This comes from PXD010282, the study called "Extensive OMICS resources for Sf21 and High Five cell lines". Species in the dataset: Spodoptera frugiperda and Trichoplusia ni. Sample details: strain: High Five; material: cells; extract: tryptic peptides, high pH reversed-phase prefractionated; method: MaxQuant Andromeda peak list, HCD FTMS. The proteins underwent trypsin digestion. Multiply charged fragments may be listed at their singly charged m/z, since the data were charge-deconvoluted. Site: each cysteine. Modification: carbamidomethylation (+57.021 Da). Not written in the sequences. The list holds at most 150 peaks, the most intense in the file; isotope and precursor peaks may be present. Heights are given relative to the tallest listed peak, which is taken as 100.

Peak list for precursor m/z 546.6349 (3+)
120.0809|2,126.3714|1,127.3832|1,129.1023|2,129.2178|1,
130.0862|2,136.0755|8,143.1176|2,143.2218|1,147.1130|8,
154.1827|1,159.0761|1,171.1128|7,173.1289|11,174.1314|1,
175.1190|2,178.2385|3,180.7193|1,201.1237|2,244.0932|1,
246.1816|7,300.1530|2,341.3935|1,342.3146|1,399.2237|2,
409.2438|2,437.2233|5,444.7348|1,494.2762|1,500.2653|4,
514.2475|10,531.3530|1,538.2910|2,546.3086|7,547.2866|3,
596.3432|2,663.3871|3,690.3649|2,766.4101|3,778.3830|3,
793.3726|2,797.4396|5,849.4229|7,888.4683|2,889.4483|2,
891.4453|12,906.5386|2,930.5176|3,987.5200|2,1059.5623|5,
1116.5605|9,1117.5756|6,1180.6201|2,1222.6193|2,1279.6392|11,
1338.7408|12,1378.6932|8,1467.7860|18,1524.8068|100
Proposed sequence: LGEFARVVEVEYVK (0.99)
Modified residues: none | Molecular formula: C76H120N18O22 | Calculated mass: 1636.8825 Da | Mass error: +0.3 ppm | Backbone bonds with an ion: 8 of 13 | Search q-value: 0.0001 | Measured neutral mass: 1636.883 Da | Residues whose order the peaks leave open: A5-V10
Fragment matches:
147.11 y1+
246.18 y2+
409.24 y3+
538.29 y4+
596.34 y10++
1338.74 y11+
1467.79 y12+
1524.81 y13+
171.11 b2+
300.15 b3+
129.10 y1-H2O+
130.09 y1-NH3+
143.12 a2+
120.08 Imm-F
136.08 Imm-Y